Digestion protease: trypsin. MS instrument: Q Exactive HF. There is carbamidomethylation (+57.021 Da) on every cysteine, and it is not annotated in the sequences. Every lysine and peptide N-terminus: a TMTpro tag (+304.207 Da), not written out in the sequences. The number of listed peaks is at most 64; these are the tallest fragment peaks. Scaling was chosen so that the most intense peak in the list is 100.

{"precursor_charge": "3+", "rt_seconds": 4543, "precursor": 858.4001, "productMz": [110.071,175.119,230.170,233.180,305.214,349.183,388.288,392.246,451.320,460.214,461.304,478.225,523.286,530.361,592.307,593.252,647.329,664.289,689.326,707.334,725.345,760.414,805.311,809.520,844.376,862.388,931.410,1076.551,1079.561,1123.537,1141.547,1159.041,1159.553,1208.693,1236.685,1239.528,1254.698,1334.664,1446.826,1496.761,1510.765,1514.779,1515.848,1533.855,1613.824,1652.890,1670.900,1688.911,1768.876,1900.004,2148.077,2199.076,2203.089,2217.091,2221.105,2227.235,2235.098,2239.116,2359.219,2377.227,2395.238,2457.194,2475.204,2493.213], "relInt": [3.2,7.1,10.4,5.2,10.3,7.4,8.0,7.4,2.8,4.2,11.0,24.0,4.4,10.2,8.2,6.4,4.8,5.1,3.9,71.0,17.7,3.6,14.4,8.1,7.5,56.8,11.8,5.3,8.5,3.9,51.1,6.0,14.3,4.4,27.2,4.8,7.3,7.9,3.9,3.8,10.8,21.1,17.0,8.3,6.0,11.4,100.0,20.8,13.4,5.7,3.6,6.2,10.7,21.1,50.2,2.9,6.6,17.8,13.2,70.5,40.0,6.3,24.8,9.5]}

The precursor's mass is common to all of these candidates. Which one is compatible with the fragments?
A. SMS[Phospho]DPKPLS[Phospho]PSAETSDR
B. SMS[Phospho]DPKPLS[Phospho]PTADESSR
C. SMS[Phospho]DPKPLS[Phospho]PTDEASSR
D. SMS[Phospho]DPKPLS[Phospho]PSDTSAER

Pick B, SMS[Phospho]DPKPLS[Phospho]PTADESSR.

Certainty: secure
Fragment assignments: y1 175.119, intact tag 305.214, y3 349.183, b1 392.246, y4-H2O 460.214, y4 478.225, b2 523.286, internal PK 530.361, b3-H3PO4 592.307, y5 593.252, y6 664.289, b4-H3PO4 707.334, b4 805.311, y8-H2O 844.376, y8 862.388, y9-H3PO4 931.410, y11-H3PO4 1141.547, b6-H3PO4 1236.685, y11 1239.528, b6 1334.664, b8-H3PO4 1446.826, b9-H3PO4 1613.824, y13-H3PO4 1670.900, y13 1768.876